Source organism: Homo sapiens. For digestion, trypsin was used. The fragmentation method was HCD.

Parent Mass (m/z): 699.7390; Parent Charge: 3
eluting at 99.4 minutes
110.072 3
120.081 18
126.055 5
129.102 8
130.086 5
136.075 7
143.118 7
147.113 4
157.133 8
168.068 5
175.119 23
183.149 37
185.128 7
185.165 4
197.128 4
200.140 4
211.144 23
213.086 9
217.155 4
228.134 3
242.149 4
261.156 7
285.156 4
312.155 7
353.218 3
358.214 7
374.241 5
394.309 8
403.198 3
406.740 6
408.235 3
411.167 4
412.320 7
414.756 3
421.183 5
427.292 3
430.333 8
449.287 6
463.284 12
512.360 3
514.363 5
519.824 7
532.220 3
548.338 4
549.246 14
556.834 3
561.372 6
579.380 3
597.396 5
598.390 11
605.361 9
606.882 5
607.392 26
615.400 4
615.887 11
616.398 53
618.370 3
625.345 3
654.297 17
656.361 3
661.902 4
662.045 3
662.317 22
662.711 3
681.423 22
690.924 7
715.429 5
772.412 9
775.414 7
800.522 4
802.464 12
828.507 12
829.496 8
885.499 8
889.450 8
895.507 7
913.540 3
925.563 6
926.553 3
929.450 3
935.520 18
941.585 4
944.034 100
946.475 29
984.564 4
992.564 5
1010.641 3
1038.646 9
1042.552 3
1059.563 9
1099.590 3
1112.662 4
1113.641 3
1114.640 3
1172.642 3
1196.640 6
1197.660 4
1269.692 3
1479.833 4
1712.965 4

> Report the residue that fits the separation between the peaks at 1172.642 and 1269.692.
Delta = 97.050; match: proline (P) (residue mass 97.053).

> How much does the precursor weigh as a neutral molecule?
2096.195 Da, calculated as (m/z − 1.00728) × 3.

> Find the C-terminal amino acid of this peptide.
Arginine, symbol R.

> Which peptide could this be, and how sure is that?
LPPGPRPLPLLGNLLQMDR (confidence 99%)

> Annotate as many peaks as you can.
  175.119 y1
  183.149 a2
  200.140 int NL-CO
  211.144 b2
  228.134 int NL
  242.149 int LQ
  285.156 int LGN
  358.214 b7++
  408.235 int PGPR
  414.756 b8++
  421.183 y3
  463.284 b9++
  519.824 b10++
  532.220 y4-NH3
  549.246 y4
  618.370 b6
  661.902 b13++
  662.045 y18+++
  662.317 y5
  715.429 b7
  775.414 y6
  828.507 b8
  889.450 y7
  895.507 y16++
  925.563 b9
  929.450 y8-NH3
  935.520 y17-NH3++
  944.034 y17++
  946.475 y8
  992.564 y18++
  1038.646 b10
  1042.552 y9-NH3
  1059.563 y9
  1172.642 y10
  1269.692 y11
  1479.833 y13